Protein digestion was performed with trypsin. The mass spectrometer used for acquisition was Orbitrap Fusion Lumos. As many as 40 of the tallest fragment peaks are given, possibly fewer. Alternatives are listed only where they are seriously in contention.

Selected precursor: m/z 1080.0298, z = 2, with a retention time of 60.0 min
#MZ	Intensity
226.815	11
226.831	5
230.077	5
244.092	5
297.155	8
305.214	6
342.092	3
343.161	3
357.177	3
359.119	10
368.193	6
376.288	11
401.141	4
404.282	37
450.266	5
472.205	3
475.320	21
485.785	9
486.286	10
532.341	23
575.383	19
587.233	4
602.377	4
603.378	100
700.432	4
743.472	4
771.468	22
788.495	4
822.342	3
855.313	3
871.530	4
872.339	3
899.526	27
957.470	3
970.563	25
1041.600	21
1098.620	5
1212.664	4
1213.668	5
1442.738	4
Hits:
* [TMTpro]-VAGAPAQAAGNNDLDNELD: very strong, 99%
Modified residues: a TMTpro tag on the N-terminus; Elemental formula: C83[13C]7H144N24[15N]2O35; Precursor error: -0.6 ppm; Matched intensity: 86%; Bonds covered: 11 of 18; Stretches of unproven order: N12-D19
Peaks accounted for: 230.077 (int ND); 244.092 (int NE); 297.155 (int PAQ); 305.214 (whole tag); 343.161 (int NDL); 357.177 (int NEL); 359.119 (int DNE); 368.193 (int APAQ); 376.288 (a1); 401.141 (int GNND); 404.282 (b1); 472.205 (y4-H2O); 475.320 (b2); 532.341 (b3); 575.383 (a4); 587.233 (y5-H2O); 603.378 (b4); 700.432 (b5); 743.472 (a6); 771.468 (b6); 871.530 (a7); 899.526 (b7); 970.563 (b8); 1041.600 (b9); 1098.620 (b10); 1212.664 (b11); 1213.668 (b11 13C)